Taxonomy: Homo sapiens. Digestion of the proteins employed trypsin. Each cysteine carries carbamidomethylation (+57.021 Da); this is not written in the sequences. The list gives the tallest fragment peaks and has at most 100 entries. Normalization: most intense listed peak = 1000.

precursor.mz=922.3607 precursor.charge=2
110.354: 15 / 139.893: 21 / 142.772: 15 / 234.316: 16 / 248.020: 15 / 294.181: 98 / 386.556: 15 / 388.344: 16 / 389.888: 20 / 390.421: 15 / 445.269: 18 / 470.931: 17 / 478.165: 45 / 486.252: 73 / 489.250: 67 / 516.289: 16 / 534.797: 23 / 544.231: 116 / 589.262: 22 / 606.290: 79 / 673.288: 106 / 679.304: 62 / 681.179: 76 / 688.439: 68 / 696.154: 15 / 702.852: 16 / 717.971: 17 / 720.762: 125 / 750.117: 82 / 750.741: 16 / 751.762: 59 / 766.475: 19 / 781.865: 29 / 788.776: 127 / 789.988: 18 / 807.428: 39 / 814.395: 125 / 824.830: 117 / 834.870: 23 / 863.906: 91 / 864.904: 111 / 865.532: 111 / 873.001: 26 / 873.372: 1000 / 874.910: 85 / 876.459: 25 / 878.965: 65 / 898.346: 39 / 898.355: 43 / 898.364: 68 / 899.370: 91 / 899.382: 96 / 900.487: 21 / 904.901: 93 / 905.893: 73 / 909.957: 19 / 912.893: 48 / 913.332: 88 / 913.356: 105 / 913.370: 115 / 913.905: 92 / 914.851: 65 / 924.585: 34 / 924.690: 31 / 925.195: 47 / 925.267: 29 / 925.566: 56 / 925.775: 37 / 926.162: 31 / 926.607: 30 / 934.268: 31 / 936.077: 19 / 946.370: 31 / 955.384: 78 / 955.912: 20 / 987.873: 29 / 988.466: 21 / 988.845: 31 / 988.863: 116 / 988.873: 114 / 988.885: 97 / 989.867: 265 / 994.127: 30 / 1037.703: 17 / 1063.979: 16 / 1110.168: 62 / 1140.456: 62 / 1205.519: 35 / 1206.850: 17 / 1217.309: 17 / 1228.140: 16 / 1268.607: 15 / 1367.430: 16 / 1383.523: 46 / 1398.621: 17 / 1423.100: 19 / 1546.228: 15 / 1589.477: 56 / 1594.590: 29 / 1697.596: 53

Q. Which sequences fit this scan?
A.
  (pyro)-QEEERQDGGQNES(ph)FK | near certain, 99%

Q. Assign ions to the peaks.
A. {"y2": 294.181, "y5-H3PO4": 606.290, "y11^2+": 673.288, "precursor-H3PO4^2+": 873.372, "b7": 898.355, "precursor-H2O^2+": 913.356, "y8": 946.370, "b8": 955.384, "b10": 1140.456, "b12": 1383.523, "b14": 1697.596}

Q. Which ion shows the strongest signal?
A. m/z 873.372 is labelled precursor-H3PO4^2+, which refers to the whole peptide after loss of phosphoric acid.

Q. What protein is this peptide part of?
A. Probable ATP-dependent RNA helicase DDX46 (DDX46, Q7L014), residues 916 to 930.